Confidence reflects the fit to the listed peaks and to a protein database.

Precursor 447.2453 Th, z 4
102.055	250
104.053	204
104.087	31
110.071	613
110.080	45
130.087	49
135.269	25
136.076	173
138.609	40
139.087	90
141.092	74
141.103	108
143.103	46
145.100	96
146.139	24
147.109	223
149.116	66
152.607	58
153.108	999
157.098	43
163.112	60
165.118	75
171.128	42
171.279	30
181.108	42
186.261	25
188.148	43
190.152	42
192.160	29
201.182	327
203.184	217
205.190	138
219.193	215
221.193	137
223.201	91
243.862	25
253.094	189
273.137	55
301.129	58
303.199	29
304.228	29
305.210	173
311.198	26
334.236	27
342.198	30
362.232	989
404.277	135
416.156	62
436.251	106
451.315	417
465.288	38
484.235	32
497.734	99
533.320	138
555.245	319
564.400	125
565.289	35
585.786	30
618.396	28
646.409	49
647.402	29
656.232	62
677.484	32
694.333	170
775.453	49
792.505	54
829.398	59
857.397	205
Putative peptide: (itraq8)-MEEYHDLLK(itraq8) (99%)
Mods: an iTRAQ 8-plex tag on the N-terminus and an iTRAQ 8-plex tag on K9
Elemental formula: C66[13C]14H128N18[15N]2O23S
Theoretical neutral mass: 1784.9592 Da
Error: -4.0 ppm
Share of listed intensity explained: 36%
Bond coverage: 8 of 8
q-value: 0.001
Neutral mass: 1784.952 Da
Residues the ladder does not order: none
Matched peaks: 451.315 y1 | 564.400 y2 | 677.484 y3 | 792.505 y4 | 465.288 y5++ | 436.251 b1 | 565.289 b2 | 694.333 b3 | 857.397 b4 | 497.734 b5++ | 555.245 b6++ | 829.398 a4 | 342.198 DLL internal | 416.156 YHD internal | 102.055 imm(E) | 104.053 imm(M) | 110.071 imm(H) | 136.076 imm(Y) | 305.210 cleaved tag

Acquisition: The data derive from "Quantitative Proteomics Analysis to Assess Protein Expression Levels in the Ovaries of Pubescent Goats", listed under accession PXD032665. The sample analysed here came from Capra hircus. Recorded for this sample: strain: Anhui white goat; material: ovary; itraq mix: prepubertal and pubertal ovaries. Protein cleavage by trypsin. Data were collected on Q Exactive HF.